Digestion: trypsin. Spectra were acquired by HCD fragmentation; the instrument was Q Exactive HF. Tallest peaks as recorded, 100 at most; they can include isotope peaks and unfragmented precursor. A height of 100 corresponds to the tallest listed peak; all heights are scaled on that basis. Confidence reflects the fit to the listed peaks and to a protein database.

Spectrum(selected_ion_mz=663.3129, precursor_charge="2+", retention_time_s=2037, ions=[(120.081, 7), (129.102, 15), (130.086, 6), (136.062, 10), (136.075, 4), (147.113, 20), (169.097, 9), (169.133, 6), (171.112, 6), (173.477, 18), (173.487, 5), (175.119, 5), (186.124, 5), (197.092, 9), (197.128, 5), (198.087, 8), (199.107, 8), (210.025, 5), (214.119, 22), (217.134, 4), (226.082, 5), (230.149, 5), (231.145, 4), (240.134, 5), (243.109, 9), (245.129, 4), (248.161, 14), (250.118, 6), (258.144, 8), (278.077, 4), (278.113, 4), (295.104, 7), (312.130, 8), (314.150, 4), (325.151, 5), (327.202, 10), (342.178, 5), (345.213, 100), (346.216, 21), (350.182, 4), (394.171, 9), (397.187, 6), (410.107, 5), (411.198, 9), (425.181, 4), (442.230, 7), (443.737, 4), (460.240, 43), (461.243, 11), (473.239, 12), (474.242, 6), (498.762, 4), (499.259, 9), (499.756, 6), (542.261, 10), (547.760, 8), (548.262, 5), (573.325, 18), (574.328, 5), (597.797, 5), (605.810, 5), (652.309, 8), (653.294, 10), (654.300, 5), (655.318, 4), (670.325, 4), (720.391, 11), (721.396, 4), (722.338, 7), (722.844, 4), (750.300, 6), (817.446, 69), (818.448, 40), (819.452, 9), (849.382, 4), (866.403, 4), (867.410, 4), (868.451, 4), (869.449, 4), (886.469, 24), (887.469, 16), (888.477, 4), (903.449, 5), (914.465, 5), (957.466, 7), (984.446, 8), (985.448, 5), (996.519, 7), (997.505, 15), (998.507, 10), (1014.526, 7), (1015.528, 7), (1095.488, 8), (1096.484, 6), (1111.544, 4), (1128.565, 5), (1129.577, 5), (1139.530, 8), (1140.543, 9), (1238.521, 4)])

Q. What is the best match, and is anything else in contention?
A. {"VNQS[Phospho]PFIDPTK": "firm"}

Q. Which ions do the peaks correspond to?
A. [(120.081, "imm. F"), (129.102, "y1-H2O+"), (130.086, "y1-NH3+"), (147.113, "y1+"), (171.112, "internal PT-CO"), (186.124, "a2+"), (197.092, "b2-NH3+"), (199.107, "internal PT"), (214.119, "b2+"), (217.134, "internal PF-CO"), (230.149, "y2-H2O+"), (243.109, "internal NQ"), (245.129, "internal PF"), (248.161, "y2+"), (325.151, "b3-NH3+"), (327.202, "y3-H2O+"), (342.178, "b3+"), (345.213, "y3+"), (346.216, "y3+ M+1"), (410.107, "internal NQS[Phospho]"), (411.198, "b4-H3PO4+"), (442.230, "y4-H2O+"), (443.737, "y8-H3PO4++"), (460.240, "y4+"), (461.243, "y4+ M+1"), (473.239, "internal PFID"), (474.242, "internal PFID M+1"), (573.325, "y5+"), (574.328, "y5+ M+1"), (655.318, "b6-H3PO4+"), (720.391, "y6+"), (721.396, "y6+ M+1"), (817.446, "y7+"), (818.448, "y7+ M+1"), (819.452, "y7+ M+2"), (886.469, "y8-H3PO4+"), (887.469, "y8-H3PO4+ M+1"), (888.477, "y8-H3PO4+ M+2"), (984.446, "y8+"), (985.448, "y8+ M+1"), (1014.526, "y9-H3PO4+"), (1015.528, "y9-H3PO4+ M+1"), (1128.565, "y10-H3PO4+"), (1129.577, "y10-H3PO4+ M+1")]

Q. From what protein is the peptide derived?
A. Uncharacterized protein (K1I37_09945, T0C0Z7), residues 11 to 21.

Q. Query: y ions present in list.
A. y1, y2, y3, y4, y5, y6, y7 and y8.

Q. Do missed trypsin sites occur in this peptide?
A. No.

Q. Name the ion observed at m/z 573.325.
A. m/z 573.325 = y5+; the last 5 residues (IDPTK), charge 1+.